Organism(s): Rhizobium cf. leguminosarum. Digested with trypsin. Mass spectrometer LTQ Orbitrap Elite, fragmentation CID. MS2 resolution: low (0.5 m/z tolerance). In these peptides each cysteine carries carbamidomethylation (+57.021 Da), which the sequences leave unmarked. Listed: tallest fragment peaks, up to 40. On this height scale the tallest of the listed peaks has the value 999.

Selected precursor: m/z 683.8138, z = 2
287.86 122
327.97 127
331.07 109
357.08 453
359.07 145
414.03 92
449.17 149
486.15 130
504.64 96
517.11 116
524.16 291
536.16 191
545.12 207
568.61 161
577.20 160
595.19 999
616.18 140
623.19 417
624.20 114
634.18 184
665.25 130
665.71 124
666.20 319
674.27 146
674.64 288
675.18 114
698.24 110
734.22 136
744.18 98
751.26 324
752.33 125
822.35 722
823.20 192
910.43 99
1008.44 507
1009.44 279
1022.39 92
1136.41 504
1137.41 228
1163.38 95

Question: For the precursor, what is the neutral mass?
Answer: The neutral mass is 1365.613 Da, from (m/z − 1.00728) × 2.

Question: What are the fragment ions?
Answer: 449.17: y5; 536.16: y6 +S; 623.19: y7 +S; 751.26: y8 +Q; 822.35: y9 +A; 1008.44: y10 +W; 504.64: y10^2+; 1136.41: y12 +GA; 568.61: y12^2+; 634.18: y13^2+ +M; 359.07: b4; 545.12: b5 +W; 616.18: b6 +A; 744.18: b7 +Q; 1163.38: b12; 734.22: y8-NH3; 331.07: a4; 517.11: a5; 674.64: precursor-H2O^2+; 624.20: y7 iso1; 752.33: y8 iso1; 823.20: y9 iso1; 1009.44: y10 iso1; 1137.41: y12 iso1

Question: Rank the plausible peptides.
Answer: VMGAWAQSSGGMGK
Reliability: 0.99
Alternatives: none

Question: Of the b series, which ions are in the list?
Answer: b4, b5, b6, b7 and b12.